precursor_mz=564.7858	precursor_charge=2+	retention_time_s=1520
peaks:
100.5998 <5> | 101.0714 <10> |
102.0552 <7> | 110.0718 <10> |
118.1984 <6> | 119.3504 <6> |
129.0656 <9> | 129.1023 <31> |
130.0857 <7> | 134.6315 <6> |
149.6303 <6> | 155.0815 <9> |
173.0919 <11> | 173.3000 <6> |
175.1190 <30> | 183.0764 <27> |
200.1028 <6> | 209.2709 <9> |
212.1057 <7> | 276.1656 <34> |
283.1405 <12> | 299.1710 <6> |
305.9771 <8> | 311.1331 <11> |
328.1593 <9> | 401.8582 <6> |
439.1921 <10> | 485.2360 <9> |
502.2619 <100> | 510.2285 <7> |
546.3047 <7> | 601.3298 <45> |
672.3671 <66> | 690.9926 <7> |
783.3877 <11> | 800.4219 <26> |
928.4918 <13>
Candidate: EAGAQAVPETR, probability 99%
Theoretical neutral mass: 1127.5571 Da; Organism: Homo sapiens; Order taken from the database: E1-A2, G3-A4, P8-E9
Marked peaks:
y4: 502.2619
y6: 672.3671
y5: 601.3298
y2: 276.1656
y1: 175.1190
b2-H2O: 183.0764
y7: 800.4219
y9: 928.4918
a2: 173.0919
b4-H2O: 311.1331
b5-H2O: 439.1921
Imm-Q: 101.0714
internal AGAQ: 328.1593
y4-NH3: 485.2360
internal AG: 129.0656
a1: 102.0552
b6-H2O: 510.2285
internal QAV: 299.1710
internal AQ: 200.1028

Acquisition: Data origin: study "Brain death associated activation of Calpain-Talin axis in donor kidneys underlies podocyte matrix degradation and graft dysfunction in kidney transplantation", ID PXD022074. organism=Homo sapiens. Experimental condition: run type: fraction series; material: kidney cortex biopsy, pooled; fraction: gel slice 08. Digestion enzyme: trypsin. Instrument of acquisition: Q Exactive HF.